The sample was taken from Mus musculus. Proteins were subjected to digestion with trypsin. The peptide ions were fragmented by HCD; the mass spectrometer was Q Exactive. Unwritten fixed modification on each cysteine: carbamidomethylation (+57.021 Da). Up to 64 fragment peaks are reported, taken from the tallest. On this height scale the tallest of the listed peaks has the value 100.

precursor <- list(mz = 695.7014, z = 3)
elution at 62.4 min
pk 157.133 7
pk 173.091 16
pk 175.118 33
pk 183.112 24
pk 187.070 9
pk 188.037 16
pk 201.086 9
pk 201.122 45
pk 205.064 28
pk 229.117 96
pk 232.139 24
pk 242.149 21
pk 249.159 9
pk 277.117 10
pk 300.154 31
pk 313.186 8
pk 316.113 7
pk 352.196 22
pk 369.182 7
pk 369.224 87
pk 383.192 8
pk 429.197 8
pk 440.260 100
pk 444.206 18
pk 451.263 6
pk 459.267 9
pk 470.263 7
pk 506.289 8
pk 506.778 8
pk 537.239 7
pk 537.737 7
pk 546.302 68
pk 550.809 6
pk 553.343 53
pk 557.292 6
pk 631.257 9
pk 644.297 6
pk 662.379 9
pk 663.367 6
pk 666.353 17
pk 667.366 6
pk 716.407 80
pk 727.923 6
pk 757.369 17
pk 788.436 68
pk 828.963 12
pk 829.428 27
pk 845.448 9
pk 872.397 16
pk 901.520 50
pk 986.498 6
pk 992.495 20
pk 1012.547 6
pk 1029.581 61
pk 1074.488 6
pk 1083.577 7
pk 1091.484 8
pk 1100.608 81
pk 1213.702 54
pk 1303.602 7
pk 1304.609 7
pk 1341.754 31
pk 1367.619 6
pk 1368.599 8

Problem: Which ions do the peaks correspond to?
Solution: {"175.118": "y1", "232.139": "y2", "459.267": "y4", "546.302": "y5", "788.436": "y6", "901.520": "y7", "451.263": "y7++", "1029.581": "y8", "1100.608": "y9", "550.809": "y9++", "1213.702": "y10", "1341.754": "y11", "727.923": "y12++", "986.498": "y17++", "229.117": "b2", "300.154": "b3", "429.197": "b4", "631.257": "b6", "872.397": "b8", "1012.547": "y8-NH3", "506.289": "y8-H2O++", "506.778": "y8-NH3++", "662.379": "y11-H2O++", "201.122": "a2", "173.091": "int(AE-CO)", "187.070": "int(DA)", "201.086": "int(AE)", "242.149": "int(LQ)", "313.186": "int(QLA)", "316.113": "int(DAE)", "444.206": "int(SDLQ)"}

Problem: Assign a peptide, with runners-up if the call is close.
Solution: {"LDAESDLQLAQIK[GG]SNLGR": 0.99}
Further peaks fit a co-eluting peptide: GM[Oxidation]LSTHLTSM[Oxidation]FEYLAPPR/3 at m/z 695.00, with b2 205.064, y3 369.224, y4 440.260, y5 553.343, y6 716.407, y7 845.448, b10 1091.484